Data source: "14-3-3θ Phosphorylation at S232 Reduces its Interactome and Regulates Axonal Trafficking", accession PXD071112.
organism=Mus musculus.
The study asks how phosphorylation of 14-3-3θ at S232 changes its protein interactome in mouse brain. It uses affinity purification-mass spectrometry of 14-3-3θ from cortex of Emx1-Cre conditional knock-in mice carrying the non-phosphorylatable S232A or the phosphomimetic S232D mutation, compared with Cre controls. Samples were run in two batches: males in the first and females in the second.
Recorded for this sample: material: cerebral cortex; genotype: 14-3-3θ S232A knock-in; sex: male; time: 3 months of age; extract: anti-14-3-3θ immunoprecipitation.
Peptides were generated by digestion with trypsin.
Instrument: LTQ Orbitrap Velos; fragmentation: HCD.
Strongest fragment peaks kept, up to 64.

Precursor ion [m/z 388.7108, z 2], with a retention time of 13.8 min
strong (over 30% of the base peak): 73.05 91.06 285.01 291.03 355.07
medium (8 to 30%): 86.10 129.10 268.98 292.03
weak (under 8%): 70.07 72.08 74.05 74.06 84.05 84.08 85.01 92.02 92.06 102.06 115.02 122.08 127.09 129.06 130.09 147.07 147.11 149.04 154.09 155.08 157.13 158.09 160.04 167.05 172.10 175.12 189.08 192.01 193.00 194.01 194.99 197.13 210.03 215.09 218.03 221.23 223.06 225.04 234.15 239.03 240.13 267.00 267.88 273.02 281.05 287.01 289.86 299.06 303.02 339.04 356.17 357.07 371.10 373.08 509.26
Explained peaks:
mz,ion
70.07,immonium P
74.06,immonium T
84.08,immonium K-NH3
86.10,immonium L/I
127.09,a2
129.10,y1-H2O
130.09,y1-NH3
147.11,y1
155.08,b2
234.15,y2
509.26,y5
Top candidate: GPITSSSK
Match probability: 90%
Elemental formula: C32H57N9O13
Monoisotopic mass: 775.4076 Da
Precursor mass error: -0.7 ppm
Backbone bonds with an ion: 4 of 7
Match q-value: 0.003